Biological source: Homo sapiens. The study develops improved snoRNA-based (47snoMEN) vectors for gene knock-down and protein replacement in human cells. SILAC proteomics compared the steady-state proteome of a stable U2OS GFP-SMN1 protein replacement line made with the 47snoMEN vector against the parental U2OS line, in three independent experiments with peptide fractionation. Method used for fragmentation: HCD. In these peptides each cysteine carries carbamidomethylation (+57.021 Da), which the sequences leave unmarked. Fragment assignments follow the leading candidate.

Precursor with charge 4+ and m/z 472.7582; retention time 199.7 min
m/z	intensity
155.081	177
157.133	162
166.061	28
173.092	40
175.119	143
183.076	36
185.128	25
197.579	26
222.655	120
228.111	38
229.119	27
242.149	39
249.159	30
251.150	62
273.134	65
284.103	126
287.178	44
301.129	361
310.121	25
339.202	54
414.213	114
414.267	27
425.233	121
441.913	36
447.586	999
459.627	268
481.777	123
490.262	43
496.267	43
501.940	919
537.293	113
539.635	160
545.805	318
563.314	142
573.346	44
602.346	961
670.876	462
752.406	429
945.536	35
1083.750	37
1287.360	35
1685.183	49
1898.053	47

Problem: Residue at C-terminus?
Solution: R, that is, arginine.

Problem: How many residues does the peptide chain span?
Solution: Its length is 15 residues.

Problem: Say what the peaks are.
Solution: 175.119 (y1); 222.655 (y3^2+); 573.346 (y4); 287.178 (y4^2+); 425.233 (y6^2+); 481.777 (y7^2+); 545.805 (y8^2+); 602.346 (y9^2+); 670.876 (y10^2+); 447.586 (y10^3+); 752.406 (y11^2+); 501.940 (y11^3+); 539.635 (y12^3+); 563.314 (y13^3+); 537.293 (y8-17^2+); 183.076 (b2-18); 173.092 (a2); 157.133 (int AI-28); 185.128 (int AI); 242.149 (int LQ); 251.150 (int HL); 273.134 (int YH-28); 301.129 (int YH); 414.213 (int IYH)

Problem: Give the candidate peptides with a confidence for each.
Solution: EAAIYHLQLFEELRR
Confidence in the match: near certain

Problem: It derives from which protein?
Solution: Pyruvate kinase PKM (PKM, P14618), residues 386 to 400.

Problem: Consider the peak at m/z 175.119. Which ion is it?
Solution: The ion y1 accounts for m/z 175.119: the last residue (R), charge 1+.

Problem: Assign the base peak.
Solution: The signal at m/z 447.586 corresponds to y10^3+, namely the last 10 residues (HLQLFEELRR), charge 3+.